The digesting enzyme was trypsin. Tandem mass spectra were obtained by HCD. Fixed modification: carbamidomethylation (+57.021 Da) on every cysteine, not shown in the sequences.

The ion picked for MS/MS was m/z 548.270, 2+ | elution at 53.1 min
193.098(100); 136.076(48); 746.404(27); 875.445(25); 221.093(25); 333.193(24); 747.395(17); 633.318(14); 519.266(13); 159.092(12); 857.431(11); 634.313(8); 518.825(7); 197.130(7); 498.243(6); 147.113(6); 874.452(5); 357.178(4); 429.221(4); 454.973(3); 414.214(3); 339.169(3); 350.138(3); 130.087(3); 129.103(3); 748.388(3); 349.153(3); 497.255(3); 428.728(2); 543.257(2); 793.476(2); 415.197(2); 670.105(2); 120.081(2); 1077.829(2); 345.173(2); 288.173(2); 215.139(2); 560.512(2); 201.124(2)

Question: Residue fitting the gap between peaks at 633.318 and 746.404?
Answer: Difference 113.086, in line with leucine or isoleucine (L/I) (residue mass 113.084).

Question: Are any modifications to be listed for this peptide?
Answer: Yes, this peptide carries deamidation on Q3.

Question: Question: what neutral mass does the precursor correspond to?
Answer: Taking the proton mass 1.00728 off the m/z and then multiplying by 2 gives 1094.525 Da.

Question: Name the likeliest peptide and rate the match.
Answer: GYQ(+0.98)INWWK [0.90] / GYQIN(+0.98)WWK [0.05]

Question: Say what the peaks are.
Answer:
y1-H2O: 129.10
y1-NH3: 130.09
imm(Y): 136.08
y1: 147.11
imm(W): 159.09
a2: 193.10
b2: 221.09
y2: 333.19
b3: 350.14
internal-Q(+0.98)IN: 357.18
internal-INW: 414.21
internal-Q(+0.98)INW: 543.26
y4: 633.32
y5: 746.40
y6: 875.45

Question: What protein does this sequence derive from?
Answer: Neural cell adhesion molecule L1-like protein (CHL1, O00533), residues 844 to 851.

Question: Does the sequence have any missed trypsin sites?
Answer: No missed cleavages.